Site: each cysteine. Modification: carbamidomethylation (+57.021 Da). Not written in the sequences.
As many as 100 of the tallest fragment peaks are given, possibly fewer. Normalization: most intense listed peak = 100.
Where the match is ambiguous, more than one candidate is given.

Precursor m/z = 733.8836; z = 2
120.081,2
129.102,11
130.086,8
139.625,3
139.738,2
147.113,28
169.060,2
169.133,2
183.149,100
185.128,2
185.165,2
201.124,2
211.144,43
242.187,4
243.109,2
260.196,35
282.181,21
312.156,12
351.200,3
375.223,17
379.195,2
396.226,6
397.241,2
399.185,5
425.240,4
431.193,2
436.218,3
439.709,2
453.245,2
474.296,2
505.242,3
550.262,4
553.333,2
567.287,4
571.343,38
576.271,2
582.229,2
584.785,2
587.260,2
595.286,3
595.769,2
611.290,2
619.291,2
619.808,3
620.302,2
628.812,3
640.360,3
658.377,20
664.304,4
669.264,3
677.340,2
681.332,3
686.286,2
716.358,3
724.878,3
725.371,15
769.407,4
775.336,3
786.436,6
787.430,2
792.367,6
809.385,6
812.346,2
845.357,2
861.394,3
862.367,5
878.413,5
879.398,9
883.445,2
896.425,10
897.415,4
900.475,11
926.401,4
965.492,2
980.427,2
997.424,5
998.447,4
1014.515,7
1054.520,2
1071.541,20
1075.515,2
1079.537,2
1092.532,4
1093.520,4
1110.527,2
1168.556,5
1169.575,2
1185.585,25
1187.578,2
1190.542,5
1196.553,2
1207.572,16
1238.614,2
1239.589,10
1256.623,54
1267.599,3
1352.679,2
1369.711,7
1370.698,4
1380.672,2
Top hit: PIANGNNQSPVDIK - confident, 99%
Modified residues: none; Molecular formula: C62H103N19O22; Monoisotopic mass: 1465.7525 Da; Share of listed intensity explained: 86%; Backbone bonds with an ion: 13 of 13; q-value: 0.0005; Protein match: Carbonic anhydrase 1 (CA1, P00915); Protein positions: 22-35; Peptide ends: one end was not made by the enzyme; Stretches of unproven order: none
Ion assignments: {"y1-H2O": 129.102, "y1-NH3": 130.086, "y1": 147.113, "a2": 183.149, "int IA": 185.128, "b2": 211.144, "y2-H2O": 242.187, "int NQ": 243.109, "y2": 260.196, "b3": 282.181, "int PVD": 312.156, "y3": 375.223, "b4-NH3": 379.195, "b4": 396.226, "int SPVD": 399.185, "int PVDI": 425.240, "b5-NH3": 436.218, "b5": 453.245, "y4": 474.296, "b6-NH3": 550.262, "y5-H2O": 553.333, "b6": 567.287, "y5": 571.343, "y11-NH3++": 584.785, "y12-H2O++": 619.808, "y12-NH3++": 620.302, "y12++": 628.812, "y6-H2O": 640.360, "y6": 658.377, "b7-NH3": 664.304, "b7": 681.332, "parent-H2O++": 724.878, "parent-NH3++": 725.371, "y7-NH3": 769.407, "y7": 786.436, "b8-NH3": 792.367, "b8": 809.385, "b9-H2O": 878.413, "b9-NH3": 879.398, "y8-NH3": 883.445, "b9": 896.425, "y8": 900.475, "y9": 1014.515, "y10-NH3": 1054.520, "y10": 1071.541, "b11-NH3": 1075.515, "b11": 1092.532, "y11-NH3": 1168.556, "y11": 1185.585, "b12-NH3": 1190.542, "b12": 1207.572, "y12-H2O": 1238.614, "y12-NH3": 1239.589, "y12": 1256.623, "y13-NH3": 1352.679, "y13": 1369.711}

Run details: Sample organism: Homo sapiens. Sample details: material: skin. For digestion, trypsin was used. Note that the data were acquired on Orbitrap Exploris 480 with HCD fragmentation.